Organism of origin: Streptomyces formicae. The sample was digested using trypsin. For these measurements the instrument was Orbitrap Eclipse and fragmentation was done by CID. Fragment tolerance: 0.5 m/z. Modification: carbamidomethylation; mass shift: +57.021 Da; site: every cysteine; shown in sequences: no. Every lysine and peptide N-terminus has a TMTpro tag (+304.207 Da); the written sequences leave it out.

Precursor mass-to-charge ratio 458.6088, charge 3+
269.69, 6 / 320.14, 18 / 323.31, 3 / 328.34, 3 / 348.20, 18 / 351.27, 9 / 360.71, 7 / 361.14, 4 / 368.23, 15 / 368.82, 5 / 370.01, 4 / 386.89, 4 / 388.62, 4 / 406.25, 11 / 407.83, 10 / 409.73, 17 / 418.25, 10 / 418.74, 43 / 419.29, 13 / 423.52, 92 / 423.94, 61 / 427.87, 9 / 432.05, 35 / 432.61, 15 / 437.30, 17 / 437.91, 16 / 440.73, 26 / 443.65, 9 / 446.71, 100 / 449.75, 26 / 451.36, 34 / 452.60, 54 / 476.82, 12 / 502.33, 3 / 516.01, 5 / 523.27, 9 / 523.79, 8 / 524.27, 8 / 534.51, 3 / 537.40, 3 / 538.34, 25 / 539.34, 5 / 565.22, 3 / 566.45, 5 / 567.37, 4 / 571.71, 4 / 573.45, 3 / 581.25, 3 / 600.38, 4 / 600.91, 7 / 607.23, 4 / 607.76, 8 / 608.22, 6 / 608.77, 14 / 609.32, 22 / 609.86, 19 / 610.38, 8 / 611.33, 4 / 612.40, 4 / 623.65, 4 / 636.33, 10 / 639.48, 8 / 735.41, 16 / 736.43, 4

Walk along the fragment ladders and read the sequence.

Taking the precursor at m/z 458.6088 with its charge of 3+, we get a neutral mass of 1372.805 Da.

y ladder as read from the C-terminus, with water plus a proton (19.018) as the base:
y1 451.36: +432.34 = K(+304.21)
y2 538.34: +86.98 = S
y3 639.48: +101.14 = T
Beyond the last y ion, up to the whole peptide (MH+): 734.33 = a stretch that the mass alone does not identify

Starting from a proton (1.007), the b series reads from the N-terminus:
b1 406.25: +405.24 = T with the terminal +304.21
b3 636.33: +230.08 = a gap that fits D + D, or E + T, or M + V (order open)
b4 735.41: +99.08 = V
MH+ - H2O - last b ion: 620.39 = a stretch that the mass alone does not identify

Together the steps give T[230.08]VTSK, with each open stretch written as its mass.

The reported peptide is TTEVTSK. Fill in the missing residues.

230.08 = TE (calculated 230.090)
Whole peptide: calculated 1372.806 Da, measured 1372.805.

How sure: 0.95
Explained peaks: 451.36 y(1); 538.34 y(2); 639.48 y(3); 406.25 b(1); 636.33 b(3); 735.41 b(4); 368.23 b(4)++; 418.74 b(5)++; 409.73 b(5)-H2O++; 452.60 p-H2O+++; 539.34 y(2) isotope; 736.43 b(4) isotope